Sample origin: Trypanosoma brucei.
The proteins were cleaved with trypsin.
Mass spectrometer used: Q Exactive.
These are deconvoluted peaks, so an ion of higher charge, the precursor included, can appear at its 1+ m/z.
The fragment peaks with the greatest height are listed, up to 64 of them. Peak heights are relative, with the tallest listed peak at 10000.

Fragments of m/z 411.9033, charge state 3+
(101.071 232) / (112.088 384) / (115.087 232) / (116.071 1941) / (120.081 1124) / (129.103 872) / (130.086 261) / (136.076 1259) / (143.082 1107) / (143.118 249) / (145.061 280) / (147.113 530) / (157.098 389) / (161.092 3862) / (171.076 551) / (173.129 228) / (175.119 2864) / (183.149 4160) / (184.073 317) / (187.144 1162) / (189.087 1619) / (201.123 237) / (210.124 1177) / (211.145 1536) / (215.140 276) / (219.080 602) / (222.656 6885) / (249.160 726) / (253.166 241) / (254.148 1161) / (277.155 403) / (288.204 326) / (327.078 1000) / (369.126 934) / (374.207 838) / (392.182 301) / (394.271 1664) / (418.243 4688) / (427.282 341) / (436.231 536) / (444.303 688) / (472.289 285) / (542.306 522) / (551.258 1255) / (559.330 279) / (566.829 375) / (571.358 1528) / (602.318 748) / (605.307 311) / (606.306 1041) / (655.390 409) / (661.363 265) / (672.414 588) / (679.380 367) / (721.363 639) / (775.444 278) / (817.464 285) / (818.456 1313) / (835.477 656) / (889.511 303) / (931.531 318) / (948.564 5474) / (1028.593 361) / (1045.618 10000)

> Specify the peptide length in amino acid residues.
It contains 10 residues.

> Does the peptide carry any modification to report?
No.

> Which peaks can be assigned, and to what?
175.12 [y1] | 444.30 [y3] | 222.66 [y3++] | 559.33 [y4] | 672.41 [y5] | 835.48 [y6] | 418.24 [y6++] | 948.56 [y7] | 1045.62 [y8] | 566.83 [y9++] | 189.09 [b2] | 427.28 [y3-NH3] | 542.31 [y4-NH3] | 655.39 [y5-NH3] | 817.46 [y6-H2O] | 818.46 [y6-NH3] | 931.53 [y7-NH3] | 1028.59 [y8-NH3] | 171.08 [b2-H2O] | 161.09 [a2] | 183.15 [internal PI-CO] | 211.15 [internal PI] | 249.16 [internal IY-CO] | 277.16 [internal IY] | 374.21 [internal PIY] | 392.18 [internal YID] | 602.32 [internal PIYID] | 112.09 [imm R-NH3] | 136.08 [imm Y]

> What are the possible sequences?
1. TSPIYIDLRR, 99%

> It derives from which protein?
Orotidine 5'-phosphate decarboxylase (Tb05.6E7.750, Q57U85), residues 285 to 294.